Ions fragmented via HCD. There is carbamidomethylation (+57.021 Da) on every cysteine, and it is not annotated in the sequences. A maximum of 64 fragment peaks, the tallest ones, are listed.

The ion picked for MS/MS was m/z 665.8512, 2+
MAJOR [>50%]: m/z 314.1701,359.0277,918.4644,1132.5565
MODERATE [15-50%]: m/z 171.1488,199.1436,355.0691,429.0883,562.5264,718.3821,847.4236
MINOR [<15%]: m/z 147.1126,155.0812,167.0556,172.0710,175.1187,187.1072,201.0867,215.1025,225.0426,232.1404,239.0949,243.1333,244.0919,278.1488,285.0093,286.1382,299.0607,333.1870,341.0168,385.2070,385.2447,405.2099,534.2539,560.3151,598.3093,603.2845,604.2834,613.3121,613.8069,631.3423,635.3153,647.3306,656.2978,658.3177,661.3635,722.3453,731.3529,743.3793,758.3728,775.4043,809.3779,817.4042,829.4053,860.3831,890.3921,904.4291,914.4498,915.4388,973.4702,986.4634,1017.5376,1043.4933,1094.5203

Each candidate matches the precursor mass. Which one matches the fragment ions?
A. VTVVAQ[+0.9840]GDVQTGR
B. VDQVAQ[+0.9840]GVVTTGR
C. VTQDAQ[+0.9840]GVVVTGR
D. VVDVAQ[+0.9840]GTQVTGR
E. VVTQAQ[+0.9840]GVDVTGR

It is D, VVDVAQ[+0.9840]GTQVTGR.

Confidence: confident, 99%
Identified fragments:
918.4644 y9
1132.5565 y11
314.1701 b3
847.4236 y8
718.3821 y7
171.1488 a2
199.1436 b2
1017.5376 y10
385.2070 int(VDVA)
175.1187 y1
187.1072 int(VD-CO)
333.1870 y3
661.3635 y6
286.1382 int(DVA)
215.1025 int(VD)
232.1404 y2
613.3121 b6
201.0867 int(AQ[+0.9840])
560.3151 y5